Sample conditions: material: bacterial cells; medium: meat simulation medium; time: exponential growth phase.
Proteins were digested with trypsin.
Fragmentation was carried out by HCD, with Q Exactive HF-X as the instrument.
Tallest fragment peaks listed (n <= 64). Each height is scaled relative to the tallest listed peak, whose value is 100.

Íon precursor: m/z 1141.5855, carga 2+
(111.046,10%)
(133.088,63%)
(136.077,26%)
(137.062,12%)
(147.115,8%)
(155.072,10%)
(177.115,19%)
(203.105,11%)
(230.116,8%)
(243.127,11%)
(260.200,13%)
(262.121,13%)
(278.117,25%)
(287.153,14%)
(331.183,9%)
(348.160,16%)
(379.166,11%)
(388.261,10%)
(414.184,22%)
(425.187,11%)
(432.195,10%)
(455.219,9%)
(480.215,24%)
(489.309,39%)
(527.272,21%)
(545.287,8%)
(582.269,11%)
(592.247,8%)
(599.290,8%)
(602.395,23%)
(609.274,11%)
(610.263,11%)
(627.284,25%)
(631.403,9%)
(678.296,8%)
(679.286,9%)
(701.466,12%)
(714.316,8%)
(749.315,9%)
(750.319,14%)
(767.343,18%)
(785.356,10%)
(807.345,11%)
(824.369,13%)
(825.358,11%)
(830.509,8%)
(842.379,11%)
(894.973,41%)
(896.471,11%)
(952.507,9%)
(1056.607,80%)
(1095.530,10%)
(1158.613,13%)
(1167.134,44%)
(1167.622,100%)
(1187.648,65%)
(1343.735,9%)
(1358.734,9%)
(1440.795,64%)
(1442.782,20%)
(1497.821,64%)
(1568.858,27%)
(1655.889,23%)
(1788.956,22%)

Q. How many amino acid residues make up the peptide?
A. It contains 21 residues.

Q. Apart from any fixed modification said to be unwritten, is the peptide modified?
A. No.

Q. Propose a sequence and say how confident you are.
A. {"TTYNFSAGPGVMPEEVITQIK": "confident"}

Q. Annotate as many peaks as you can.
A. 147.115 (y1+), 260.200 (y2+), 388.261 (y3+), 489.309 (y4+), 602.395 (y5+), 701.466 (y6+), 830.509 (y7+), 1056.607 (y9+), 1187.648 (y10+), 1343.735 (y12+), 1440.795 (y13+), 1497.821 (y14+), 1568.858 (y15+), 1655.889 (y16+), 203.105 (b2+), 480.215 (b4+), 627.284 (b5+), 714.316 (b6+), 785.356 (b7+), 842.379 (b8+), 1095.530 (b11+), 348.160 (b3-H2O+), 609.274 (b5-H2O+), 610.263 (b5-NH3+), 767.343 (b7-H2O+), 824.369 (b8-H2O+), 825.358 (b8-NH3+), 599.290 (a5+), 230.116 (int. TQ), 262.121 (int. NF), 278.117 (int. YN), 379.166 (int. TYN), 425.187 (int. YNF), 455.219 (int. PEEV), 136.077 (Y immonium)